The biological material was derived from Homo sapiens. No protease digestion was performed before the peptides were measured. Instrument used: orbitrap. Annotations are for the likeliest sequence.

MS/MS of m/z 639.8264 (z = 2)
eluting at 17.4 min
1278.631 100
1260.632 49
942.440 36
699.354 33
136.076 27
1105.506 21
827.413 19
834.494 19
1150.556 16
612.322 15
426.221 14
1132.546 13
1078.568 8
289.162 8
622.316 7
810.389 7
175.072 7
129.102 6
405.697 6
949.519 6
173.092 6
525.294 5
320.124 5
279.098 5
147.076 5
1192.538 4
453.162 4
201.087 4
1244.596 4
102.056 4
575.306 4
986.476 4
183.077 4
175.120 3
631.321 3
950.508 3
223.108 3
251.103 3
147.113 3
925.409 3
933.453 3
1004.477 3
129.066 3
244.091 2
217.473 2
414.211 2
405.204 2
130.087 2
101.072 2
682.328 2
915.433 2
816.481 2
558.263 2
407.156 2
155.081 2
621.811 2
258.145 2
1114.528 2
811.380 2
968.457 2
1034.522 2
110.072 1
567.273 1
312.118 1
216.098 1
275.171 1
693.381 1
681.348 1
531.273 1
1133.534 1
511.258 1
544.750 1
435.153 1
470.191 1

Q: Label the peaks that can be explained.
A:
m/z 101.072: Q immonium
m/z 102.056: a1
m/z 129.102: y1-H2O
m/z 130.087: y1-NH3
m/z 147.113: y1
m/z 173.092: a2
m/z 183.077: b2-H2O
m/z 201.087: b2
m/z 258.145: y2-NH3
m/z 275.171: y2
m/z 312.118: b3-H2O
m/z 531.273: y9-NH3^2
m/z 558.263: b10-NH3^2
m/z 575.306: y10^2
m/z 631.321: precursor-NH3^2
m/z 834.494: y7
m/z 915.433: b8-H2O
m/z 933.453: b8
m/z 949.519: y8
m/z 986.476: b9-H2O
m/z 1004.477: b9
m/z 1078.568: y9
m/z 1114.528: b10-H2O
m/z 1132.546: b10

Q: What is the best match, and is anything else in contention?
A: EAEDGFRKAQK [near certain, 99%]
Looks chimeric with: SSYDQSSVHNR/2 at m/z 640.29, with b2 175.072, y1 175.120, y2 289.162, y3 426.221, b4 453.162, y4 525.294, y5 612.322, y6 699.354, y7 827.413, y8 942.440, y9 1105.506, y10 1192.538